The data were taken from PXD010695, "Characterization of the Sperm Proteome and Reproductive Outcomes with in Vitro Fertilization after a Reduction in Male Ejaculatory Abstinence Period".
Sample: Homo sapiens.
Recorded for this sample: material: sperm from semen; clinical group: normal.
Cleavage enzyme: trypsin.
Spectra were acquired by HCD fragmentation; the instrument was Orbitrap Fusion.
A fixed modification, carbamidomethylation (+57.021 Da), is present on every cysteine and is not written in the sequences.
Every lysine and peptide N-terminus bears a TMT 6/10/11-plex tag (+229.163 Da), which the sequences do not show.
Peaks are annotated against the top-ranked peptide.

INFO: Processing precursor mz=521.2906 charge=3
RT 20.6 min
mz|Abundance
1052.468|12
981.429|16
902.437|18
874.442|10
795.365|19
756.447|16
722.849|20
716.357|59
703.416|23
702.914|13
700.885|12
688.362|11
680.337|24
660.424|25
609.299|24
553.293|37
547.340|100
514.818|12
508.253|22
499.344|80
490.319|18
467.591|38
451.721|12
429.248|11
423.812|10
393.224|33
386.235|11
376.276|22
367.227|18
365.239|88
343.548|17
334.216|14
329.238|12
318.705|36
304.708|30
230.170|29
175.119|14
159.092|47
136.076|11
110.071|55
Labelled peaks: 110.071 immonium H; 136.076 immonium Y; 159.092 immonium W; 230.170 intact tag; 367.227 b1; 376.276 y1; 451.721 b5^2; 490.319 y2; 547.340 y3; 553.293 b3; 660.424 y4; 688.362 a4; 716.357 b4; 874.442 a5; 902.437 b5
Peptide call: HGEYWLGNK 99%
Mods: only the fixed ones; Formula: C67[13C]8H110N16[15N]2O18; Calculated monoisotopic mass: 1560.8455 Da; Error: +2.9 ppm; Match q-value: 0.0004; From protein: Fibrinogen-like protein 1 (FGL1, Q08830); Location: 151-159; Organism: Homo sapiens; Order taken from the database: G2-E3